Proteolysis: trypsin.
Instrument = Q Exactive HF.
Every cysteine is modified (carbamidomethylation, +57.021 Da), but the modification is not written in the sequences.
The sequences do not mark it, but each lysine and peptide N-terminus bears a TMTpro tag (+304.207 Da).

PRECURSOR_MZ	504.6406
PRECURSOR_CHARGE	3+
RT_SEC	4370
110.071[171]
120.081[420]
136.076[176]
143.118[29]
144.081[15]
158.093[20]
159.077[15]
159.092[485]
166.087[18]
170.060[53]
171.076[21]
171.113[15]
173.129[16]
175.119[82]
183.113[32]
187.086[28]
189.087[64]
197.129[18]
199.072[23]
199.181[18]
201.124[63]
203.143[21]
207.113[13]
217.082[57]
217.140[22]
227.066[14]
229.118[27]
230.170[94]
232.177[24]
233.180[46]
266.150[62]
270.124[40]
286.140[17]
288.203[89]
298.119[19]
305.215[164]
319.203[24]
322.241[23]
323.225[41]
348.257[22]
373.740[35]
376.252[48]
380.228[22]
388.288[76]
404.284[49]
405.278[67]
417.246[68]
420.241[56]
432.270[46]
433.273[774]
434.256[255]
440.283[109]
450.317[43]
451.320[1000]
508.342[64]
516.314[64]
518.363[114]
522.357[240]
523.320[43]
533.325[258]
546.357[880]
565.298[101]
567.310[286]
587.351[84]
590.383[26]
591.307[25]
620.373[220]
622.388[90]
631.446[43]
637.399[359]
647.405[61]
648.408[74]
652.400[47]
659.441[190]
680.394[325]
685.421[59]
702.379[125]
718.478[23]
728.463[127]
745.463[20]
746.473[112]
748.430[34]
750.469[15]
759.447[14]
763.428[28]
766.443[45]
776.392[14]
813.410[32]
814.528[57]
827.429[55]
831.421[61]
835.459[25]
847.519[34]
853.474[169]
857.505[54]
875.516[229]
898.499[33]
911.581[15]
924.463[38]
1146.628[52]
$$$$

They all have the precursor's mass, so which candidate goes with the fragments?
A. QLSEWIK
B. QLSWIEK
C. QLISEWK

Chosen: C (QLISEWK). Totals of matched b and y ions: 4 for A, 3 for B and 10 for C.

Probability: 99%
Ion assignments: 159.092: immonium W, 173.129: internal IS-CO, 183.113: internal IS-H2O, 189.087: internal SE-CO, 199.072: internal SE-H2O, 201.124: internal IS, 217.082: internal SE, 305.215: intact tag, 319.203: y2^2+, 405.278: a1, 433.273: b1, 451.320: y1, 518.363: a2, 546.357: b2, 620.373: y2-NH3, 631.446: a3, 637.399: y2, 659.441: b3, 718.478: a4, 728.463: b4-H2O, 746.473: b4, 748.430: y3-H2O, 766.443: y3, 835.459: y4-H2O, 847.519: a5, 853.474: y4, 857.505: b5-H2O, 875.516: b5